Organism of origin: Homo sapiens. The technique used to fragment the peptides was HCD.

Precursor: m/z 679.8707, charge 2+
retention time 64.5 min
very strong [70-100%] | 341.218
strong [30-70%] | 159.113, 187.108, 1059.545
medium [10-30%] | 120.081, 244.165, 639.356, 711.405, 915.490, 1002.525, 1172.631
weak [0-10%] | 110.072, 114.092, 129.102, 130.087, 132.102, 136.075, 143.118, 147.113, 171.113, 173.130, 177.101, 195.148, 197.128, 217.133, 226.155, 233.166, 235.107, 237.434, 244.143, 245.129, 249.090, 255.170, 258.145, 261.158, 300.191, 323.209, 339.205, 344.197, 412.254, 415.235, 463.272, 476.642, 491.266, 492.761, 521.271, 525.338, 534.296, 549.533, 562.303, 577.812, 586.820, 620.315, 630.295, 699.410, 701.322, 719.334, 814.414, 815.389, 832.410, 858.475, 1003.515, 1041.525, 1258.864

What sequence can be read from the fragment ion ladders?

The precursor ion at m/z 679.8707 carries charge 2+, so its neutral mass is 1357.727 Da.

Series: y; read from: C-terminus; start: water plus a proton (19.018):
y1 147.113: +128.095 = K
y2 244.165: +97.052 = P
y3 341.218: +97.053 = P
y4 412.254: +71.036 = A
y5 525.338: +113.084 = L/I
y ion 711.405: +186.067 = possibly W, or A + D, or E + G
y ion 858.475: +147.070 = F
y ion 915.490: +57.015 = G
y ion 1002.525: +87.035 = S
y ion 1059.545: +57.020 = G
y ion 1172.631: +113.086 = L/I
Going from the last y ion to the whole peptide (MH+): 186.10 = possibly S + V

Reading the b ions from the N-terminus, with a proton (1.007) as the start:
b2 187.108: +186.101 = possibly S + V
b3 300.191: +113.083 = L/I

So far the sequence reads [186.101]LGSGF[186.067]LAPPK, with masses in place of the unread parts. L = Leu or Ile.

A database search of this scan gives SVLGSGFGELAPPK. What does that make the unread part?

SV weighs 186.100, for the gap of 186.101.
GE weighs 186.064, for the gap of 186.067.
The peptide's calculated mass is 1357.724 Da.

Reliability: 99%
Fragment annotation: 341.218 is y3, 159.113 is a2, 187.108 is b2, 1059.545 is y11, 1172.631 is y12, 711.405 is y7, 915.490 is y9, 244.165 is y2, 120.081 is immonium F, 1002.525 is y10, 129.102 is y1-H2O, 858.475 is y8, 412.254 is y4, 171.113 is int. LG, 147.113 is y1, 577.812 is y12-H2O++, 1041.525 is y11-H2O, 300.191 is b3, 143.118 is int. LG-CO, 521.271 is y11-H2O++, 492.761 is y10-H2O++, 258.145 is int. LGS, 226.155 is y2-H2O, 586.820 is y12++, 525.338 is y5, 323.209 is y3-H2O, 130.087 is y1-NH3, 339.205 is b4-H2O